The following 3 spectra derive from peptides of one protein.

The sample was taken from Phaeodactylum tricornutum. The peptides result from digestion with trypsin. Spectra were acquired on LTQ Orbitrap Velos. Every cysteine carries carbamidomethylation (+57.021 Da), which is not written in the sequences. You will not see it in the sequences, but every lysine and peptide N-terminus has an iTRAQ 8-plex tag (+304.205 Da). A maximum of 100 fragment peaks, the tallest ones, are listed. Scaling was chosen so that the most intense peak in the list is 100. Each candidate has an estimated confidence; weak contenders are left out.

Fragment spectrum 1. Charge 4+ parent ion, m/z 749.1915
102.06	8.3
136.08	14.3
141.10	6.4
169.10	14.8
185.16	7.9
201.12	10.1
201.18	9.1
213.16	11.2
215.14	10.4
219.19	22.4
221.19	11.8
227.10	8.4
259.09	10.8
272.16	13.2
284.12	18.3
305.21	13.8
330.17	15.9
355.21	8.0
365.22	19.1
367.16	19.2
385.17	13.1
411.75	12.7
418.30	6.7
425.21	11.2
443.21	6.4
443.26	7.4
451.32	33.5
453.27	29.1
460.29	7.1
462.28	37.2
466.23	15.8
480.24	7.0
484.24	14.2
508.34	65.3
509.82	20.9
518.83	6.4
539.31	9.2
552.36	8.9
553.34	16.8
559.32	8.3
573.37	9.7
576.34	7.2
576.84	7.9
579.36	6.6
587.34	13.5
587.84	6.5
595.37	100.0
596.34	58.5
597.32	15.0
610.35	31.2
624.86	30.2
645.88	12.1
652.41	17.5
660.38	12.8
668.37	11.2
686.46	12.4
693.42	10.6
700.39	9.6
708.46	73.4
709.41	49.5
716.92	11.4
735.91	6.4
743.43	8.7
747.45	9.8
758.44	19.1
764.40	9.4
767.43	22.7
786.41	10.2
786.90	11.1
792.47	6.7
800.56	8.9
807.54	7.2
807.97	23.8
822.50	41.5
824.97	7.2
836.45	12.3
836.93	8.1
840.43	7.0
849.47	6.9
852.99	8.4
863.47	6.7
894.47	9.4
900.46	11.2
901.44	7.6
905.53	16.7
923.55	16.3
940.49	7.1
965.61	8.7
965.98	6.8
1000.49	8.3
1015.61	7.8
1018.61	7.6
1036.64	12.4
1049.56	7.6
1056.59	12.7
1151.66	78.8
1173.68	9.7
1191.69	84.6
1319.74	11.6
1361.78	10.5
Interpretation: SFAVLTLDPALTVAVPEGTVISGK (0.99)
Peak annotations: {"595.37": "y3", "1191.69": "y9", "1151.66": "b8", "708.46": "y4", "508.34": "y2", "596.34": "y9^2", "709.41": "b4", "822.50": "b5", "451.32": "y1", "610.35": "b3", "284.12": "internal-DPA", "905.53": "b6-18", "923.55": "b6", "330.17": "internal-TLD", "597.32": "internal-PEGTVI", "169.10": "internal-PA", "484.24": "internal-PEGTV", "305.21": "whole tag", "587.34": "y9-18^2", "272.16": "internal-TVA", "385.17": "internal-PEGT", "1036.64": "b7", "645.88": "y10^2", "1319.74": "b10", "213.16": "internal-VL", "1361.78": "y11", "215.14": "internal-LT", "201.12": "internal-TV", "1173.68": "y9-18", "539.31": "b2", "227.10": "internal-PE", "102.06": "Imm-E", "185.16": "internal-VL-28", "1018.61": "b7-18", "587.84": "y9-17^2", "141.10": "internal-PA-28"}

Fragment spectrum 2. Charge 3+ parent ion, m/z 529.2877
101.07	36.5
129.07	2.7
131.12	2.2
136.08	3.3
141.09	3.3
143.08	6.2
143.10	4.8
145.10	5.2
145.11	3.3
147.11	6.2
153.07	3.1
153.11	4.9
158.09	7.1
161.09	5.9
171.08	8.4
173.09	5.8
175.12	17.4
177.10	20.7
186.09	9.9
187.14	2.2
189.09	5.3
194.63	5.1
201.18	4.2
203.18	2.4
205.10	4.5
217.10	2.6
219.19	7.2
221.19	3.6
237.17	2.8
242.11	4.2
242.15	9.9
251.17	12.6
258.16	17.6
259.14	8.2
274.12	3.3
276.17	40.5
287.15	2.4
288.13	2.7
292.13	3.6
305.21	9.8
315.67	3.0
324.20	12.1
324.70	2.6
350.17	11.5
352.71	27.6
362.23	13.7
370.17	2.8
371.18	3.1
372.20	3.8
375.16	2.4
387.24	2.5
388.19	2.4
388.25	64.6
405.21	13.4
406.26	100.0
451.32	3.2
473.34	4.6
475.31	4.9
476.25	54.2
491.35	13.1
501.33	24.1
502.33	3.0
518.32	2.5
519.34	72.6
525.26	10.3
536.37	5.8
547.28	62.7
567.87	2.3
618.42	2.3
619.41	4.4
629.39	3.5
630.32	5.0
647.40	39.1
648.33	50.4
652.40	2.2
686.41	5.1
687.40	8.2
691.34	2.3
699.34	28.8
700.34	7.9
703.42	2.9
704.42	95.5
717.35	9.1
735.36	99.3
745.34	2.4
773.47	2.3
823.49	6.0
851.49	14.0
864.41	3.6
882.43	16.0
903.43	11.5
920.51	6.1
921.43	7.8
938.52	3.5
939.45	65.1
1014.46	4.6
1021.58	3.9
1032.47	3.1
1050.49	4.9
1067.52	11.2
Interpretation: TIQGFSTAAETR (0.99)
Peak annotations: {"406.26": "b1", "735.36": "y7", "704.42": "b4", "519.34": "b2", "939.45": "y9", "547.28": "y5", "476.25": "y4", "648.33": "y6", "276.17": "y2", "647.40": "b3", "101.07": "Imm-Q", "501.33": "b2-18", "177.10": "internal-GF-28", "258.16": "y2-18", "175.12": "y1", "882.43": "y8", "851.49": "b5", "405.21": "y3", "491.35": "a2", "1067.52": "y10", "525.26": "y10-18^2", "186.09": "internal-QG", "242.15": "internal-IQ", "717.35": "y7-18", "171.08": "internal-ST-18", "687.40": "b4-17", "259.14": "y2-17", "158.09": "y1-17", "143.08": "internal-AA", "920.51": "b6-18", "823.49": "a5", "161.09": "internal-ST-28", "173.09": "internal-TA", "189.09": "internal-ST", "145.10": "internal-TA-28", "686.41": "b4-18", "630.32": "y6-18", "1050.49": "y10-17", "205.10": "internal-GF", "619.41": "a3", "864.41": "y8-18", "292.13": "internal-GFS", "629.39": "b3-18", "938.52": "b6", "274.12": "internal-GFS-18", "315.67": "y6-18^2"}

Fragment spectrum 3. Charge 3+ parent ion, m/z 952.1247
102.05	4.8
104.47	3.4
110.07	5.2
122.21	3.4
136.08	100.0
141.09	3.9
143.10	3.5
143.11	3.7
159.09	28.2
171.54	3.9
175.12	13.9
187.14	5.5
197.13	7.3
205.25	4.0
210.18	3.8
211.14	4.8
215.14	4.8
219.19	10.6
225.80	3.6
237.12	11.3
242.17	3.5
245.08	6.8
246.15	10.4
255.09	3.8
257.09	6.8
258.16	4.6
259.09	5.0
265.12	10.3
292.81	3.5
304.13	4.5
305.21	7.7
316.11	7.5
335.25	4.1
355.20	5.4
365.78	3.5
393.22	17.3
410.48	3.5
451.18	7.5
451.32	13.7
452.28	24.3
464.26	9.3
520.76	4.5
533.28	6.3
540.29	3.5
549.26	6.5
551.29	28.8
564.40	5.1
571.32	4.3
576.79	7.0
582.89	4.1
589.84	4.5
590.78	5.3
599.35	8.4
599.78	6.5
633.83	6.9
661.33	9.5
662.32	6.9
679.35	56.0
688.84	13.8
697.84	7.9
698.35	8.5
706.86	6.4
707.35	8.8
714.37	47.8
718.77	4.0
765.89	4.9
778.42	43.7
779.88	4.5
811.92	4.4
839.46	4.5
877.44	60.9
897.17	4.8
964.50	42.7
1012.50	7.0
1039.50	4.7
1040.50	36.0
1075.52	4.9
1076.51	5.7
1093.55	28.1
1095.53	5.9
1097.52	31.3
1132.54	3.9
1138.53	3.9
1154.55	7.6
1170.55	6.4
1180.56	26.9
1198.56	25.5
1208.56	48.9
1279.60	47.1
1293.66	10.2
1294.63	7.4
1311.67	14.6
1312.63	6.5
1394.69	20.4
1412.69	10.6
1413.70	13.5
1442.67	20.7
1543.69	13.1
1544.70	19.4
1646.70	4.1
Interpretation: FFDYYGTLTYADEWVQSAFAR (0.99)
Peak annotations: {"136.08": "Imm-Y", "877.44": "b4", "679.35": "y6", "1208.56": "y10", "714.37": "b3", "1279.60": "y11", "778.42": "y7", "964.50": "y8", "1040.50": "b5", "1097.52": "b6", "551.29": "y5", "159.09": "Imm-W", "1093.55": "y9", "1180.56": "b7-18", "1198.56": "b7", "452.28": "b1", "1442.67": "y12", "1394.69": "b9-18", "393.22": "y3", "175.12": "y1", "1413.70": "b9 isotope", "237.12": "internal-TY-28", "1412.69": "b9", "246.15": "y2", "265.12": "internal-TY", "1293.66": "b8-18", "661.33": "y6-18", "464.26": "y4", "599.35": "b2", "451.18": "internal-TYAD", "197.13": "internal-TL-18", "1012.50": "a5", "662.32": "y6-17", "245.08": "internal-DE", "533.28": "y5-18", "1076.51": "y9-17", "187.14": "internal-TL-28", "1075.52": "y9-18", "215.14": "internal-TL", "102.05": "Imm-E"}

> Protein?
Uncharacterized protein (PTTT1_LOCUS39312, A0A8J9TIT4).

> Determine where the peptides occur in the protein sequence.
SFAVLTLDPALTVAVPEGTVISGK (37-60), TIQGFSTAAETR (142-153), FFDYYGTLTYADEWVQSAFAR (169-189).

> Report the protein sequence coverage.
The coverage comes to 57 of 210 residues, or 27%.